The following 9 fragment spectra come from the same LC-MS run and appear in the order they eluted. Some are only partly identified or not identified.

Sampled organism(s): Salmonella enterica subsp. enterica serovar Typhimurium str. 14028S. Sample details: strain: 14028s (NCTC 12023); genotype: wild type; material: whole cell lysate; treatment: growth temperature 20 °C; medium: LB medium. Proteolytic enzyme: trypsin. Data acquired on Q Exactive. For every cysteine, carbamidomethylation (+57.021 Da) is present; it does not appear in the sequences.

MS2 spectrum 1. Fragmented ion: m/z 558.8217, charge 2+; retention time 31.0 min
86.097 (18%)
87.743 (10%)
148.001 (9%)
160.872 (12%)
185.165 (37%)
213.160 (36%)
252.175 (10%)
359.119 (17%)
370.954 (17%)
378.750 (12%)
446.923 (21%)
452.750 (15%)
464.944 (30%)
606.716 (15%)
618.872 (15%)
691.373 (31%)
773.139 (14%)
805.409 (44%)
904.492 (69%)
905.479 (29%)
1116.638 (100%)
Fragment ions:
691.373	y6
805.409	y7 +N
904.492	y8 +V
452.750	y8++
213.160	b2 +LV
185.165	a2
1116.638	p
86.097	imm. L/I
Peptide: LVVNSATREK (90%)

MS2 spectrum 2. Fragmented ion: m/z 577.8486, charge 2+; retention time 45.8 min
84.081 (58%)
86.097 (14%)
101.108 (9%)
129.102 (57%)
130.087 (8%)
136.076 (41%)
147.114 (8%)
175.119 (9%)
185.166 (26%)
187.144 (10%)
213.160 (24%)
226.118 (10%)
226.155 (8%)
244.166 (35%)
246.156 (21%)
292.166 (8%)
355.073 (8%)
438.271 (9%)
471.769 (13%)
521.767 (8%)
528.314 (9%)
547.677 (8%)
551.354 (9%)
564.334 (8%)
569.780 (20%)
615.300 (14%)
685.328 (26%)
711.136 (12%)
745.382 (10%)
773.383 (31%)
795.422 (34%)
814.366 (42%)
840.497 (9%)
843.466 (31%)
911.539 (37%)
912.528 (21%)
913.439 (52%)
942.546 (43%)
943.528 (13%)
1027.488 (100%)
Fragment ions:
147.114	y1 +K
244.166	y2 +P
843.466	y8
942.546	y9 +V
471.769	y9++
528.314	y10++ +L
213.160	b2 +VL
840.497	b8
911.539	b9 +A
129.102	y1-H2O
130.087	y1-NH3
226.155	y2-H2O
185.166	a2
84.081	imm. K-NH3
86.097	imm. L/I
101.108	imm. K
Peptide: VLVADRVSAPK (99%)

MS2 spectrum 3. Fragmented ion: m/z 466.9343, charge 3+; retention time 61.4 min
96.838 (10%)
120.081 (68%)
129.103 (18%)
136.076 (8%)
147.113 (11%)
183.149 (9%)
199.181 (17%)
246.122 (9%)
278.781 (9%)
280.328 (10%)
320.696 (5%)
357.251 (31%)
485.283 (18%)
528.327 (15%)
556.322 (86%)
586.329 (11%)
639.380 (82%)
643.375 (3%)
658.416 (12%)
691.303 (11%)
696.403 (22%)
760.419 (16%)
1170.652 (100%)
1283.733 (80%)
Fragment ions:
147.113	y1 +K
357.251	y3 +PL
639.380	y6 +PGQ
696.403	y7 +G
485.283	b5
556.322	b6 +A
760.419	b8 +FG
129.103	y1-H2O
528.327	a6
120.081	imm. F
Peptide: SRAAVAFGPGQPLK (90%)

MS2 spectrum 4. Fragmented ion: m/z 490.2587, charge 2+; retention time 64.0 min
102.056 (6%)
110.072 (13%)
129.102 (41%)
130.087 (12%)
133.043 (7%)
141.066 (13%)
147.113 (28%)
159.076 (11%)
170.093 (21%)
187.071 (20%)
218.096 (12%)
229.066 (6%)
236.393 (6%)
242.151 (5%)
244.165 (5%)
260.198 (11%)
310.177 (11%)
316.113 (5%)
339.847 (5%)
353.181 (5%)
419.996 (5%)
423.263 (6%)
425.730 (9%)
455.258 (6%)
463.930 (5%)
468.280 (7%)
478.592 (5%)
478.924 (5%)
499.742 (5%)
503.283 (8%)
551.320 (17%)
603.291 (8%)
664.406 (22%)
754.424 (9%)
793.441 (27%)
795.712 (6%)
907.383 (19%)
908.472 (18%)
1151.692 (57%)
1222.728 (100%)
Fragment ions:
147.113	y1 +K
310.177	y2 +Y
423.263	y3 +I
551.320	y4 +Q
664.406	y5 +I
793.441	y6 +E
908.472	y7 +D
187.071	b2 +AD
316.113	b3 +E
129.102	y1-H2O
130.087	y1-NH3
159.076	a2
102.056	imm. E
Peptide: ADEIQIYK (99%)

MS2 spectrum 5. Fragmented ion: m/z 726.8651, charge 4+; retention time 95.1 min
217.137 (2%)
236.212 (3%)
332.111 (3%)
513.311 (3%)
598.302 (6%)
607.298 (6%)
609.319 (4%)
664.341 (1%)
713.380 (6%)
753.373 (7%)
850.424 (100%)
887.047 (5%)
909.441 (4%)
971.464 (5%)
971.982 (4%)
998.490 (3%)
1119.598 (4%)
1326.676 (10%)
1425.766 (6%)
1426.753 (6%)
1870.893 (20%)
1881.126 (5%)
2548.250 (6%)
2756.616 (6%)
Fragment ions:
609.319	y5
753.373	y7 +GS
850.424	y8 +P
607.298	b10++
1326.676	b11 +I
1425.766	b12 +V
713.380	b12++
1870.893	b16
971.464	b17++ +A
598.302	b10-H2O++
332.111	internal-TDD
Peptide: LPHDRYQTTTIVNTDDAIPGSGMFVR (90%)

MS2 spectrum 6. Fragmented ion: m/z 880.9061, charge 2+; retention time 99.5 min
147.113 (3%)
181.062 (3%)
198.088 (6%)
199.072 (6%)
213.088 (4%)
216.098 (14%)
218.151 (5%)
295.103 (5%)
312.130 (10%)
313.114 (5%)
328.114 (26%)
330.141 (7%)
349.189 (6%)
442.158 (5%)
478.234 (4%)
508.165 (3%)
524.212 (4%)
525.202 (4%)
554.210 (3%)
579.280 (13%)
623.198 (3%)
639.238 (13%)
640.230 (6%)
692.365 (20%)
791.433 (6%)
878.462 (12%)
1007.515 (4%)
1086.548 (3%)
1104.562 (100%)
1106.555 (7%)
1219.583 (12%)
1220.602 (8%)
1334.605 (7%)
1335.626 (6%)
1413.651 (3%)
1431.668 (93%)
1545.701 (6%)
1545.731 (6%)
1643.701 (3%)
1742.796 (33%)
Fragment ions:
147.113	y1 +K
218.151	y2 +A
349.189	y3 +M
478.234	y4 +E
579.280	y5 +T
692.365	y6 +L
791.433	y7 +V
878.462	y8 +S
1007.515	y9 +E
1104.562	y10 +P
1219.583	y11 +D
1334.605	y12 +D
1431.668	y13 +P
1545.701	y14 +N
216.098	b2 +QS
330.141	b3 +N
1086.548	y10-H2O
1413.651	y13-H2O
198.088	b2-H2O
199.072	b2-NH3
312.130	b3-H2O
313.114	b3-NH3
524.212	b5-H2O
639.238	b6-H2O
213.088	internal-PD
328.114	internal-PDD
442.158	internal-NPDD
554.210	internal-PDDPE
Peptide: QSNPDDPESVLTEMAK (99%)

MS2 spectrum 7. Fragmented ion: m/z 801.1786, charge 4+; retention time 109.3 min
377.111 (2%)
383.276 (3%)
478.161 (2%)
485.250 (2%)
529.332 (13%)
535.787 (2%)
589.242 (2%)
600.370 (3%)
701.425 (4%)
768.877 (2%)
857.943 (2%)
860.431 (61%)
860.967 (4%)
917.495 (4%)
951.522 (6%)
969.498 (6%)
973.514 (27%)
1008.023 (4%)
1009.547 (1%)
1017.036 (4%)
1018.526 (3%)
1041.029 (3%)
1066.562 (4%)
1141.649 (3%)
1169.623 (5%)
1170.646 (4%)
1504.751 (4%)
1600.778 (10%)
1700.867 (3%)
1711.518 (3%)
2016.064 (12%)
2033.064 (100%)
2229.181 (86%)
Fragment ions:
529.332	y5
600.370	y6 +A
701.425	y7 +T
917.495	y9 +SE
2033.064	y19
1017.036	y19++
1066.562	y20++ +V
2229.181	y21 +P
383.276	b3 +RLL
860.431	b7
973.514	b8 +I
535.787	b9++ +P
1169.623	b10 +V
2016.064	y19-NH3
1008.023	y19-H2O++
860.967	b15-NH3++
377.111	internal-TCD
478.161	internal-TTCD
Peptide: RLLTTCDIPVPTDVRVATEFSETAPATLK (90%)

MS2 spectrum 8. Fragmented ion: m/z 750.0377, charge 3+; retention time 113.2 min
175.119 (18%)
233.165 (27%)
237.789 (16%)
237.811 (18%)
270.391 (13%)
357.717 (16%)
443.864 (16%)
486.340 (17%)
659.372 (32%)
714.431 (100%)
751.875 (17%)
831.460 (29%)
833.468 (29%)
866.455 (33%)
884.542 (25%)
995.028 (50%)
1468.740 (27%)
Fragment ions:
175.119	y1 +R
486.340	y4 +LVV
714.431	y6 +PM
357.717	y6++
884.542	y8 +GL
Peptide: SAATMDVQSAADDTGLPMLVVR (60%)

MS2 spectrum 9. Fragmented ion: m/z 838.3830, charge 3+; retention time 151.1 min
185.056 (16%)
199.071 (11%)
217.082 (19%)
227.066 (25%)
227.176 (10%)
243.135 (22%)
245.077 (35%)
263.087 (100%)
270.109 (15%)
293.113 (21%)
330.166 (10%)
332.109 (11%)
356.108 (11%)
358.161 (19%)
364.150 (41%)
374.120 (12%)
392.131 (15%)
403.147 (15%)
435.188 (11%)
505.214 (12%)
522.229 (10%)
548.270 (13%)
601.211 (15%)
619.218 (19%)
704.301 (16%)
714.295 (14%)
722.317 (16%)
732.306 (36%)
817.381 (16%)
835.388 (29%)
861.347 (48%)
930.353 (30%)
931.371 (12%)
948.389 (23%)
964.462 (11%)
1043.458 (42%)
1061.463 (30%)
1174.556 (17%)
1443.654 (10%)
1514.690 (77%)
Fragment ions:
263.087	y2 +DE
392.131	y3 +E
505.214	y4 +L
403.147	b4
619.218	b6 +SE
732.306	b7 +L
861.347	b8 +E
948.389	b9 +S
1061.463	b10 +L
1174.556	b11 +L
245.077	y2-H2O
374.120	y3-H2O
601.211	b6-H2O
714.295	b7-H2O
1043.458	b10-H2O
1443.654	b14-H2O
1514.690	b15-H2O
199.071	internal-ES-H2O
217.082	internal-ES
227.176	internal-LL
243.135	internal-EL
293.113	internal-YE
330.166	internal-SEL
332.109	internal-SDE
358.161	internal-LED
364.150	internal-AYE
435.188	internal-AYEA
Peptide: ASDESELESLLDATAYEALLEDE (90%)